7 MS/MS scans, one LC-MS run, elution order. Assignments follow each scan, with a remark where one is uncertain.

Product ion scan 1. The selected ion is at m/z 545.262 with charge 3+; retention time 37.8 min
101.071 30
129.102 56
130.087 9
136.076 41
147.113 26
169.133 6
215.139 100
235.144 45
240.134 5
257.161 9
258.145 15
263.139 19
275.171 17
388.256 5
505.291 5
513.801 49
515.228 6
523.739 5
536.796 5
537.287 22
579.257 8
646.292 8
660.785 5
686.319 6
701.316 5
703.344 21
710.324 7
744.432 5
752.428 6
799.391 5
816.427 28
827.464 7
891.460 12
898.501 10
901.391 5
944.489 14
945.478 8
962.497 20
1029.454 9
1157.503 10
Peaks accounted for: y1 +K at 147.11; y2 +Q at 275.17; y3 +L at 388.26; y1-H2O at 129.10; y1-NH3 at 130.09; y2-H2O at 257.16; y2-NH3 at 258.15; Imm-Q at 101.07
Top candidate: VINQEIDNC(cam)C(cam)LQK - likely

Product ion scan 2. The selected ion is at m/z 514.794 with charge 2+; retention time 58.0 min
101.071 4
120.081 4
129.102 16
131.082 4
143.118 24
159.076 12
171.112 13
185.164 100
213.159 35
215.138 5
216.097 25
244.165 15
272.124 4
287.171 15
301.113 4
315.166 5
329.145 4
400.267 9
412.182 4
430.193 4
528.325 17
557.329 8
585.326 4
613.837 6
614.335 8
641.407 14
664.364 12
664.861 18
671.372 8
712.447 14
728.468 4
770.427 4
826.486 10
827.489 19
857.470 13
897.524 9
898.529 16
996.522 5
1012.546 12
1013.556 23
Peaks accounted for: y5 at 557.33; y6 +N at 671.37; y8 +SV at 857.47; b2 +AV at 171.11; y1-H2O at 129.10; a2 at 143.12
Top candidate: AVSVNPVDVK with an M+1 precursor - probable

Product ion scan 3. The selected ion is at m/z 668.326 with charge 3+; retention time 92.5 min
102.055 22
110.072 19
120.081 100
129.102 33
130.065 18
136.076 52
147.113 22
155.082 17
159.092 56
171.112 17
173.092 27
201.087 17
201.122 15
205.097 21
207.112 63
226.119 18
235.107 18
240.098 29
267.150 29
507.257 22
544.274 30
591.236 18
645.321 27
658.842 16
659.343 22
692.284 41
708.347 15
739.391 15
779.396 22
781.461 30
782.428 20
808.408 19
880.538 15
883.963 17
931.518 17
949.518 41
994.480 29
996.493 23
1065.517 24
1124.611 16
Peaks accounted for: y1 +K at 147.11; y6 at 544.27; y7 +T at 645.32; y1-H2O at 129.10; y2-NH3 at 201.12; a2 at 267.15; Imm-F at 120.08
Top candidate: FFNQDK(cam)GFGFITPDGGAK - unlikely

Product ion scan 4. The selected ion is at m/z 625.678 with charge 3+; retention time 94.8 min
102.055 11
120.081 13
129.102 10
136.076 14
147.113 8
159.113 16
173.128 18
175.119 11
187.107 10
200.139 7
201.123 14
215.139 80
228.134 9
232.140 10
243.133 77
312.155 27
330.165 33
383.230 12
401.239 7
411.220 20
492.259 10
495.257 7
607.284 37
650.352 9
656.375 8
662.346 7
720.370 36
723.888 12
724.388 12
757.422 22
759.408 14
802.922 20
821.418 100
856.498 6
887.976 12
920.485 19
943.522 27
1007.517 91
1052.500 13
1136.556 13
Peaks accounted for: y1 +K at 147.11; y13 2+ at 650.35; y14 2+ +F at 723.89; y15 2+ +A at 759.41; y16 2+ +S at 802.92; y18 2+ +GL at 887.98; a2 at 129.10; Imm-F at 120.08; y14 2+ iso1 at 724.39
Top candidate: VGLSAFADRLPSALSGGQK with an M+1 precursor - probable

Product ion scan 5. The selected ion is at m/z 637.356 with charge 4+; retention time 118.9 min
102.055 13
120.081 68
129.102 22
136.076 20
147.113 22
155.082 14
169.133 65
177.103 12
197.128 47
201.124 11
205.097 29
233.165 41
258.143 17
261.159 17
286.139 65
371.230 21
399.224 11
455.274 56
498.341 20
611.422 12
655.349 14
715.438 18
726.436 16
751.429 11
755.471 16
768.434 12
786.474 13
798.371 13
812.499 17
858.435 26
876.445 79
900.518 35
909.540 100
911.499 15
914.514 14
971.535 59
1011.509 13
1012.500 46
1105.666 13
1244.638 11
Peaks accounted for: y1 +K at 147.11; y7 at 755.47; y8 +G at 812.50; y9 +P at 909.54; y9 2+ at 455.27; y11 +PV at 1105.67; b11 at 1244.64; y1-H2O at 129.10; b6-NH3 at 655.35; a1 at 102.06; Imm-F at 120.08
Top candidate: EFGKPLAIEC(cam)VPVPVPGPGEILVK with an M+1 precursor - probable

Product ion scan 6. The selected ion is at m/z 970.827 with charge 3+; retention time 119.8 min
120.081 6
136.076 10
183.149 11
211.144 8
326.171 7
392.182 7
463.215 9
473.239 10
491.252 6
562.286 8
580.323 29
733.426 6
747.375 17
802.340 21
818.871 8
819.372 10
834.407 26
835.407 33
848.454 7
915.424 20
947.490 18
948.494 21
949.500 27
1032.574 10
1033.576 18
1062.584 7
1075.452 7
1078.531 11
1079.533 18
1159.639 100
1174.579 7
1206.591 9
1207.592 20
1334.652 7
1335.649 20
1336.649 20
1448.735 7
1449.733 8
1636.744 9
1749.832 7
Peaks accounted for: y7 at 733.43; y8 +D at 848.45; y9 +T at 949.50; y10 +L at 1062.58; y11 +P at 1159.64; y11 2+ at 580.32; b3 +LDY at 392.18; b4 +A at 463.22; b5 +V at 562.29; b7 +C(cam)L at 835.41; b14 at 1636.74; b14 2+ at 818.87; b15 +I at 1749.83; b16-NH3 2+ at 915.42; internal-LP-CO at 183.15; internal-LP at 211.14; internal-LPD at 326.17; Imm-Y at 136.08; b14 2+ iso1 at 819.37
Top candidate: LDYAVC(cam)LPDKC(cam)TAEIPLTDAMIASLK with an M+2 precursor - probable

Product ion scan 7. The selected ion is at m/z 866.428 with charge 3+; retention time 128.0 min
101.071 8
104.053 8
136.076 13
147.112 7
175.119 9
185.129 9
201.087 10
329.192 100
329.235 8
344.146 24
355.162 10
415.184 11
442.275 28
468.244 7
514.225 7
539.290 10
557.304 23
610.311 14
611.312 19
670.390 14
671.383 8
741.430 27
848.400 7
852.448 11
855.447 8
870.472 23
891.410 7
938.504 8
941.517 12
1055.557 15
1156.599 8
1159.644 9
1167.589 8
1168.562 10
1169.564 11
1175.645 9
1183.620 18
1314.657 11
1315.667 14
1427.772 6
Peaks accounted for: y1 +R at 175.12; y3 +PG at 329.19; y4 +I at 442.28; y5 +D at 557.30; y6 +L at 670.39; y7 +A at 741.43; y8 +E at 870.47; y9 +A at 941.52; y10 +N at 1055.56; y11 +Q at 1183.62; y12 +M at 1314.66; b3 +DDI at 344.15; b4 +A at 415.18; b12 at 1168.56; y5-H2O at 539.29; y8-H2O at 852.45; internal-IA at 185.13; internal-AE at 201.09; internal-PQE at 355.16; internal-PQEL at 468.24; Imm-Q at 101.07; Imm-M at 104.05; b12 iso1 at 1169.56; y12 iso1 at 1315.67
Top candidate: DDIAGSPQELAALMQNAEALDIPGR with an M+2 precursor - confident

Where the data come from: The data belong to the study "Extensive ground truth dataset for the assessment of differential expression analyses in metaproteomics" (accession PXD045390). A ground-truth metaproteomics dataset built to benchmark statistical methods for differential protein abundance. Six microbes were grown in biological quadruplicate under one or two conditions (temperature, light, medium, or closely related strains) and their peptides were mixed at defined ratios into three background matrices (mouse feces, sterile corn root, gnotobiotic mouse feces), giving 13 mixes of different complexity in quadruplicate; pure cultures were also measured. FASP (pure cultures, matrix 1) or S-Trap (matrices 2, 3) lysis and tryptic digestion, C18 desalting; peptides mixed at defined ratios; 1 µg on 75 cm C18 nanoLC, 140 min gradient, Orbitrap Exploris 480 DDA top15. Protein cleavage by trypsin. Measured on Orbitrap Exploris 480 (HCD).